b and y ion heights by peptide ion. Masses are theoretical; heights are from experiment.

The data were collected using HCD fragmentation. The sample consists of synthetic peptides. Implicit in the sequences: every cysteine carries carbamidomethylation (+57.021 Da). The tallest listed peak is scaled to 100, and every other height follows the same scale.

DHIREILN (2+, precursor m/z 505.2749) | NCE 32
-----
133.061 : 87 "y1"
246.145 : 28 "y2"
253.093 : 96 "b2"
326.164 : 92 "b5^2"
366.177 : 10 "b3"
382.706 : 79 "b6^2"
439.248 : 40 "b7^2"
447.761 : 15 "y7^2"
522.278 : 8 "b4"
644.373 : 35 "y5"
651.321 : 74 "b5"
757.457 : 61 "y6"
764.405 : 100 "b6"
877.489 : 48 "b7"
-----

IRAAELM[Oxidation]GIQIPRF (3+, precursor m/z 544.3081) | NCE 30
-----
166.086 : 6 "y1"
210.124 : 4 "y3^2"
270.192 : 2 "b2"
322.187 : 4 "y2"
327.700 : 4 "b6^2"
330.695 : 1 "y5^2"
401.218 : 15 "b7^2"
412.267 : 3 "b4"
419.240 : 36 "y3"
429.729 : 13 "b8^2"
486.271 : 2 "b9^2"
489.266 : 2 "y8^2"
532.324 : 27 "y4"
541.309 : 22 "b5"
550.300 : 1 "b10^2"
654.393 : 39 "b6"
660.383 : 100 "y5"
733.419 : 1 "b13^2"
773.467 : 6 "y6"
801.429 : 17 "b7"
830.488 : 34 "y7"
858.450 : 39 "b8"
971.534 : 5 "b9"
977.524 : 2 "y8"
1099.593 : 3 "b10"
-----

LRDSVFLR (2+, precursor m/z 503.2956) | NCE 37
-----
175.119 : 86 "y1"
270.192 : 17 "b2"
288.203 : 24 "y2"
385.219 : 14 "b3"
435.271 : 18 "y3"
446.754 : 15 "y7^2"
472.251 : 12 "b4"
534.340 : 12 "y4"
571.320 : 46 "b5"
621.372 : 48 "y5"
718.388 : 85 "b6"
736.399 : 100 "y6"
831.472 : 21 "b7"
-----

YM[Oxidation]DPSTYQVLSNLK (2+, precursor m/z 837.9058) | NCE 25
-----
147.113 : 5 "y1"
260.197 : 6 "y2"
311.106 : 56 "b2"
374.240 : 8 "y3"
426.133 : 83 "b3"
461.272 : 30 "y4"
523.186 : 2 "b4"
574.356 : 25 "y5"
610.218 : 4 "b5"
625.343 : 26 "y11^2"
673.424 : 15 "y6"
682.856 : 22 "y12^2"
711.265 : 6 "b6"
756.374 : 12 "y13^2"
801.483 : 20 "y7"
874.329 : 10 "b7"
964.546 : 22 "y8"
1002.387 : 6 "b8"
1065.594 : 11 "y9"
1101.456 : 8 "b9"
1152.626 : 11 "y10"
1214.540 : 7 "b10"
1249.679 : 100 "y11"
1301.572 : 2 "b11"
1364.706 : 93 "y12"
1415.615 : 1 "b12"
1511.741 : 1 "y13"
1528.699 : 2 "b13"
-----

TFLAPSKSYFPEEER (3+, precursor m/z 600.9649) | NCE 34
-----
175.119 : 20 "y1"
249.123 : 93 "b2"
304.162 : 25 "y2"
330.153 : 21 "y5^2"
362.207 : 25 "b3"
403.688 : 2 "y6^2"
433.204 : 14 "y3"
498.263 : 2 "b9^2"
562.247 : 13 "y4"
592.783 : 23 "y9^2"
636.299 : 10 "y10^2"
659.299 : 100 "y5"
684.825 : 62 "y11^2"
720.344 : 26 "y12^2"
776.886 : 6 "y13^2"
806.368 : 37 "y6"
832.456 : 4 "b8"
969.431 : 33 "y7"
995.520 : 3 "b9"
1056.463 : 62 "y8"
1184.558 : 8 "y9"
1271.590 : 12 "y10"
1368.643 : 6 "y11"
-----

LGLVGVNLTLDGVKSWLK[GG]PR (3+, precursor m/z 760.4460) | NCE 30
-----
171.113 : 7 "b2"
175.119 : 1 "y1"
272.172 : 7 "y2"
284.197 : 32 "b3"
383.265 : 5 "b4"
440.287 : 3 "b5"
514.310 : 4 "y3"
514.804 : 2 "y7^2"
539.355 : 2 "b6"
592.849 : 4 "y9^2"
627.394 : 3 "y4"
650.362 : 3 "y10^2"
706.904 : 3 "y11^2"
757.428 : 13 "y12^2"
813.473 : 3 "y5"
813.970 : 9 "y13^2"
870.991 : 34 "y14^2"
900.505 : 8 "y6"
920.526 : 15 "y15^2"
949.036 : 100 "y16^2"
998.571 : 35 "y17^2"
1028.600 : 6 "y7"
1055.113 : 3 "y18^2"
1083.623 : 10 "y19^2"
1184.690 : 6 "y9"
1299.717 : 3 "y10"
1412.801 : 2 "y11"
1513.849 : 2 "y12"
-----

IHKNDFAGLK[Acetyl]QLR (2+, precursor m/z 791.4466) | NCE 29
-----
175.119 : 9 "y1"
251.150 : 77 "b2"
379.245 : 13 "b3"
416.262 : 3 "y3"
493.288 : 9 "b4"
586.367 : 10 "y4"
608.315 : 12 "b5"
666.375 : 100 "y11^2"
734.905 : 97 "y12^2"
755.383 : 9 "b6"
756.473 : 27 "y6"
826.421 : 5 "b7"
827.510 : 26 "y7"
974.578 : 38 "y8"
996.526 : 3 "b9"
1089.605 : 28 "y9"
1203.648 : 92 "y10"
1331.743 : 82 "y11"
-----

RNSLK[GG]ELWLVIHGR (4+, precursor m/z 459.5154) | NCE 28
-----
175.119 : 6 "y1"
185.103 : 17 "y3^2"
232.140 : 22 "y2"
241.645 : 19 "y4^2"
271.151 : 9 "b2"
291.180 : 13 "y5^2"
319.182 : 3 "b7^3"
331.871 : 2 "y8^3"
347.722 : 21 "y6^2"
357.206 : 22 "b5^2"
358.183 : 39 "b3"
369.199 : 73 "y3"
421.728 : 12 "b6^2"
440.761 : 72 "y7^2"
455.598 : 17 "y10^3"
471.267 : 79 "b4"
482.283 : 100 "y4"
497.303 : 47 "y8^2"
554.314 : 5 "b13^3"
561.825 : 62 "y9^2"
571.309 : 22 "b8^2"
581.352 : 83 "y5"
627.851 : 19 "b9^2"
677.385 : 6 "b10^2"
682.893 : 18 "y10^2"
694.436 : 48 "y6"
842.448 : 12 "b6"
880.515 : 17 "y7"
993.599 : 3 "y8"
-----

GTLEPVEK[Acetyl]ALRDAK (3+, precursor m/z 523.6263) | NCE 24
-----
159.076 : 5 "b2"
218.150 : 5 "y2"
272.160 : 2 "b3"
401.203 : 4 "b4"
536.311 : 1 "y9^2"
584.838 : 100 "y10^2"
649.359 : 34 "y11^2"
705.901 : 43 "y12^2"
-----

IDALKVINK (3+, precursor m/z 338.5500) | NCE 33
-----
147.113 : 57 "y1"
229.118 : 23 "b2"
261.156 : 100 "y2"
300.155 : 26 "b3"
301.205 : 8 "y5^2"
357.747 : 9 "y6^2"
374.240 : 57 "y3"
393.266 : 10 "y7^2"
450.779 : 9 "y8^2"
473.308 : 65 "y4"
601.403 : 53 "y5"
640.403 : 12 "b6"
714.487 : 14 "y6"
-----

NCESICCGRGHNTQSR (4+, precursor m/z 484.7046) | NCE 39
-----
175.119 : 9 "y1"
246.132 : 1 "y4^2"
262.151 : 8 "y2"
275.081 : 6 "b2"
390.210 : 8 "y3"
391.516 : 2 "y10^3"
404.123 : 2 "b3"
444.860 : 10 "y11^3"
478.244 : 1 "y8^2"
491.257 : 10 "y4"
506.755 : 18 "y9^2"
511.565 : 2 "y13^3"
586.771 : 35 "y10^2"
605.300 : 15 "y5"
666.786 : 100 "y11^2"
723.328 : 11 "y12^2"
742.359 : 3 "y6"
766.844 : 10 "y13^2"
799.381 : 6 "y7"
831.365 : 1 "y14^2"
-----

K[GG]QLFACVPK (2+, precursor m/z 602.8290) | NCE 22
-----
147.113 : 5 "y1"
244.166 : 56 "y2"
343.234 : 6 "y3"
371.204 : 24 "b2"
481.250 : 3 "b7^2"
481.760 : 10 "y8^2"
484.288 : 28 "b3"
503.265 : 8 "y4"
574.302 : 36 "y5"
631.356 : 11 "b4"
702.393 : 5 "b5"
721.370 : 34 "y6"
834.454 : 55 "y7"
862.424 : 7 "b6"
961.492 : 63 "b7"
962.513 : 100 "y8"
1058.545 : 2 "b8"
-----

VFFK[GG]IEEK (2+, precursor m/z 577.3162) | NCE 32
-----
147.113 : 26 "y1"
247.144 : 38 "b2"
276.155 : 16 "y2"
405.198 : 14 "y3"
454.248 : 19 "y6^2"
518.282 : 35 "y4"
527.782 : 14 "y7^2"
636.350 : 2 "b4"
760.420 : 41 "y5"
878.477 : 4 "b6"
907.488 : 100 "y6"
1054.557 : 23 "y7"
-----

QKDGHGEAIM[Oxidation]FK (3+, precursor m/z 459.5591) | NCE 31
-----
147.113 : 85 "y1"
277.654 : 4 "y4^2"
294.181 : 85 "y2"
412.188 : 13 "b8^2"
441.217 : 87 "y3"
474.734 : 37 "y8^2"
503.245 : 30 "y9^2"
554.301 : 48 "y4"
560.758 : 91 "y10^2"
566.268 : 13 "b5"
624.806 : 22 "y11^2"
625.338 : 100 "y5"
754.380 : 33 "y6"
811.402 : 98 "y7"
-----